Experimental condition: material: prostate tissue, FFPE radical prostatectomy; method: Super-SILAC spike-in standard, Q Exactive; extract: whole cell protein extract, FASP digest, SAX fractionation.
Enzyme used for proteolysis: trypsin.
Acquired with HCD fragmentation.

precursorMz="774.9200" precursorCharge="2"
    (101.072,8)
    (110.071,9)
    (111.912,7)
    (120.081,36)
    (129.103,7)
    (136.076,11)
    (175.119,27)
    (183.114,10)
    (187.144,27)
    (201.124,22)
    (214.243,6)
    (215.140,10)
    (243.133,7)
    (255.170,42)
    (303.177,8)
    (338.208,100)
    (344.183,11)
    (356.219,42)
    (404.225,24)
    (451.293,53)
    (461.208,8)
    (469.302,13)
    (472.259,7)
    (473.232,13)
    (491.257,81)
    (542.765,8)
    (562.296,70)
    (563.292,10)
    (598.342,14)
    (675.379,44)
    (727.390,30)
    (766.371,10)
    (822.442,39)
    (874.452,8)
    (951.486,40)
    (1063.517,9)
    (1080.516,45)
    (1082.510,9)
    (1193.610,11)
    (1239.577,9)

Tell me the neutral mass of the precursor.
The expression (m/z − 1.00728) × 2 evaluates to 1547.825 Da.

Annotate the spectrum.
175.119 [y1], 303.177 [y2], 404.225 [y3], 491.257 [y4], 562.296 [y5], 675.379 [y6], 822.442 [y7], 951.486 [y8], 1080.516 [y9], 1193.610 [y10], 255.170 [b2], 356.219 [b3], 469.302 [b4], 598.342 [b5], 727.390 [b6], 874.452 [b7], 1063.517 [y9-NH3], 338.208 [b3-H2O], 451.293 [b4-H2O], 183.114 [internal-VT-H2O], 187.144 [internal-TL-CO], 201.124 [internal-VT], 215.140 [internal-TL], 243.133 [internal-LE], 344.183 [internal-TLE], 101.072 [immonium Q], 120.081 [immonium F]

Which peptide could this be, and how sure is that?
1. [+42.0106]-LVTLEEFLASTQR - 99%

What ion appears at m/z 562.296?
The ion observed at m/z 562.296 is y5. It represents the last 5 residues (ASTQR), charge 1+.

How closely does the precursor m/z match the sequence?
Calculation gives m/z 774.9170, hence an error of +3.8 ppm.